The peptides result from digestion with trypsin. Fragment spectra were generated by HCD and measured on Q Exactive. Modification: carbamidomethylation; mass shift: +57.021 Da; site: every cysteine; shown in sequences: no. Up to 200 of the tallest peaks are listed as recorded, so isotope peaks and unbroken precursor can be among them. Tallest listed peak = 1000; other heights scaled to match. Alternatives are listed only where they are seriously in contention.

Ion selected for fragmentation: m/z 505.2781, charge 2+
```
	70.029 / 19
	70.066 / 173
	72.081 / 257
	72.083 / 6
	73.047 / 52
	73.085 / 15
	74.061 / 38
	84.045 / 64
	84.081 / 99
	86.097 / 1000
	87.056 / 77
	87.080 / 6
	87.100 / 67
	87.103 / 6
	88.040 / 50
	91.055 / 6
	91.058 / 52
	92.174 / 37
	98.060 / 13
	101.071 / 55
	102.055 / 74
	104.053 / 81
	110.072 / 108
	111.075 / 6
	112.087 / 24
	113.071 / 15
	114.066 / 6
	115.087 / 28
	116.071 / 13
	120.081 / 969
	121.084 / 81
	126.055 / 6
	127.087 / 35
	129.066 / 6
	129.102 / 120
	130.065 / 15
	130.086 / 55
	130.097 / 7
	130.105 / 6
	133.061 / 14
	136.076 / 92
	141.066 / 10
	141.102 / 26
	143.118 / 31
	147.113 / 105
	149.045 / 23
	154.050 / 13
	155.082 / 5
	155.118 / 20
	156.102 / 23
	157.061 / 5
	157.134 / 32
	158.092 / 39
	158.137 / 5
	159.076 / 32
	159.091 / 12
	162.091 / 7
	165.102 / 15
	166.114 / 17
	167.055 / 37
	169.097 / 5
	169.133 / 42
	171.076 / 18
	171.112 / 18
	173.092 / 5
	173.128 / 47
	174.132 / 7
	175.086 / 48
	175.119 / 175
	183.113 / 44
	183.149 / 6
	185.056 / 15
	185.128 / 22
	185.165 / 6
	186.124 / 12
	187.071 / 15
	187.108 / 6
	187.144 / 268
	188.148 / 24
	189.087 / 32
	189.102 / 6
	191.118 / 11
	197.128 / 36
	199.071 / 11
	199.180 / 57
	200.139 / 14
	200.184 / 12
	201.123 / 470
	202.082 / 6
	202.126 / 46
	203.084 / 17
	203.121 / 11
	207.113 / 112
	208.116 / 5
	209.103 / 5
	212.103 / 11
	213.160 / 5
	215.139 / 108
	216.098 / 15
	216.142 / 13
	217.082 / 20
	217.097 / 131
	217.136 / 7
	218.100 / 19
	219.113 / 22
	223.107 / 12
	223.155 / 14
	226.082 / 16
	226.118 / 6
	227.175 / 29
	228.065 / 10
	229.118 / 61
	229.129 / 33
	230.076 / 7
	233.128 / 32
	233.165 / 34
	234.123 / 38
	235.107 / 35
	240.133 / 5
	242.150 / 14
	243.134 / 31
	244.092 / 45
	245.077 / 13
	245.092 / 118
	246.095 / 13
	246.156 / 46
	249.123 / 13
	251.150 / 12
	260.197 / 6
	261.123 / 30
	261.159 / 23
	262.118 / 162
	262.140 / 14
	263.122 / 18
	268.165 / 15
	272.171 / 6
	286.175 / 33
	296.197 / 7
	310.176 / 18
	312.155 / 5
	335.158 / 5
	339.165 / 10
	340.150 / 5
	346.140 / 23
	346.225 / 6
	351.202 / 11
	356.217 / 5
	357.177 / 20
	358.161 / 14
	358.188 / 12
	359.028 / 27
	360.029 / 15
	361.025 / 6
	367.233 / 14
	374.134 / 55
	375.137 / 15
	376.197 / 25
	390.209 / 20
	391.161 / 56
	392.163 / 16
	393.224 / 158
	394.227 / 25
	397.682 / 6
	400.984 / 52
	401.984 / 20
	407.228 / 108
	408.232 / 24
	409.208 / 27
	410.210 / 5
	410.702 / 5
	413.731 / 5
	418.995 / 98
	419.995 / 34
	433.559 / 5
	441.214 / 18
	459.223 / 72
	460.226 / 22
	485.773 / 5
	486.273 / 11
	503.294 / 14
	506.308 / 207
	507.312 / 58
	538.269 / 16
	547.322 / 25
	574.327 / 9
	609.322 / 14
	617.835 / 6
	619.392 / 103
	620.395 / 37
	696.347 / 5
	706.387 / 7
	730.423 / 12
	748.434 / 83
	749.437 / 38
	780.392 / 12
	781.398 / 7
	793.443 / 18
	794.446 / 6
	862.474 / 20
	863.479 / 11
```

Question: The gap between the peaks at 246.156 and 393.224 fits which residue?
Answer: For a gap of 147.068, the match is phenylalanine (F), with residue mass 147.068.

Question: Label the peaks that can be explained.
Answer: 175.119 [y1 +R]; 246.156 [y2 +A]; 393.224 [y3 +F]; 619.392 [y5 +LI]; 748.434 [y6 +E]; 862.474 [y7 +N]; 262.118 [b2 +FN]; 391.161 [b3 +E]; 158.092 [y1-NH3]; 229.129 [y2-NH3]; 376.197 [y3-NH3]; 730.423 [y6-H2O]; 245.092 [b2-NH3]; 374.134 [b3-NH3]; 234.123 [a2]; 191.118 [internal FA-CO]; 199.180 [internal LI-CO]; 215.139 [internal EL-CO]; 216.098 [internal NE-CO]; 219.113 [internal FA]; 226.082 [internal NE-H2O]; 227.175 [internal LI]; 233.165 [internal IF-CO]; 243.134 [internal EL]; 244.092 [internal NE]; 261.159 [internal IF]; 339.165 [internal NEL-H2O]; 356.217 [internal ELI]; 357.177 [internal NEL]; 84.045 [immonium E-H2O]; 86.097 [immonium L/I]; 87.056 [immonium N]; 102.055 [immonium E]; 112.087 [immonium R-NH3]; 120.081 [immonium F]; 87.100 [immonium L/I iso1]; 121.084 [immonium F iso1]; 200.184 [internal LI-CO iso1]; 216.142 [internal EL-CO iso1]; 246.095 [b2-NH3 iso1]; 263.122 [b2 iso1]; 375.137 [b3-NH3 iso1]; 392.163 [b3 iso1]; 394.227 [y3 iso1]; 620.395 [y5 iso1]; 749.437 [y6 iso1]; 863.479 [y7 iso1]

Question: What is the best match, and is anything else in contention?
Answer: FNELIFAR [0.99]
Likely also present: DIEIMPYK (2+, m/z 504.76): 147.113 [y1]; 229.118 [b2]; 310.176 [y2]; 358.161 [b3]; 407.228 [y3]; 538.269 [y4]; 780.392 [y6]